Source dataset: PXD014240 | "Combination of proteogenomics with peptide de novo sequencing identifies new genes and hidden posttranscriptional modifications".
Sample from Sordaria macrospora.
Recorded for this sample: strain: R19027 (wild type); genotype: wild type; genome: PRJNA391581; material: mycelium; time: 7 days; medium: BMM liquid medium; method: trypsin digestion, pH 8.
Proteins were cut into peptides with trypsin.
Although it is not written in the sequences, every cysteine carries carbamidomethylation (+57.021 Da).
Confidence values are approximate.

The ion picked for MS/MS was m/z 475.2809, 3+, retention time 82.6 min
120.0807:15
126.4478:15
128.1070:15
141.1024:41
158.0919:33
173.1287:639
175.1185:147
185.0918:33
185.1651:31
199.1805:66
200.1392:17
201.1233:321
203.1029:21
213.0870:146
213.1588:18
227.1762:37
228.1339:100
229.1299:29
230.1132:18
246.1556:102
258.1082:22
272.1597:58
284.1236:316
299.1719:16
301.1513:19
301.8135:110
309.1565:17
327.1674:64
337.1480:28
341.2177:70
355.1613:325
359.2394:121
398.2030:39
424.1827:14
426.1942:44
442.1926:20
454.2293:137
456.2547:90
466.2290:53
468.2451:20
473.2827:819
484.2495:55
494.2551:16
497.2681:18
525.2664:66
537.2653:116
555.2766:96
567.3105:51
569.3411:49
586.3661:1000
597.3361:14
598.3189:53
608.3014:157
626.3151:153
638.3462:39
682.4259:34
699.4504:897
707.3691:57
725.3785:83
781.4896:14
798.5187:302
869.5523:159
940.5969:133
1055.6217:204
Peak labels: [(175.12, "y_1"), (246.16, "y_2"), (359.24, "y_3"), (473.28, "y_4"), (586.37, "y_5"), (699.45, "y_6"), (798.52, "y_7"), (869.55, "y_8"), (940.60, "y_9"), (1055.62, "y_10"), (201.12, "b_2"), (272.16, "b_3"), (555.28, "b_6"), (626.32, "b_7"), (725.38, "b_8"), (158.09, "y_1-NH3"), (229.13, "y_2-NH3"), (456.25, "y_4-NH3"), (569.34, "y_5-NH3"), (682.43, "y_6-NH3"), (781.49, "y_7-NH3"), (466.23, "b_5-H2O"), (537.27, "b_6-H2O"), (608.30, "b_7-H2O"), (707.37, "b_8-H2O"), (173.13, "a_2"), (598.32, "a_7"), (185.09, "int. PD-CO"), (185.17, "int. VL-CO"), (199.18, "int. LL-CO"), (200.14, "int. LN-CO"), (213.09, "int. PD"), (213.16, "int. VL"), (227.18, "int. LL"), (228.13, "int. LN"), (258.11, "int. DAA"), (284.12, "int. APD"), (299.17, "int. NLA"), (341.22, "int. LLN"), (355.16, "int. APDA"), (454.23, "int. PDAAV"), (567.31, "int. PDAAVL")]
Shortlist:
#1 SLAPDAAVLLNLAR [very high, 99%]
Modified residues: none
Chemical formula: C63H110N18O19
Theoretical neutral mass: 1422.8195 Da
Cleavages seen: 12 of 13
Source protein: Tetratricopeptide repeat protein 1 (SMACR_08103, A0A8S8ZQF8)
Species: Sordaria macrospora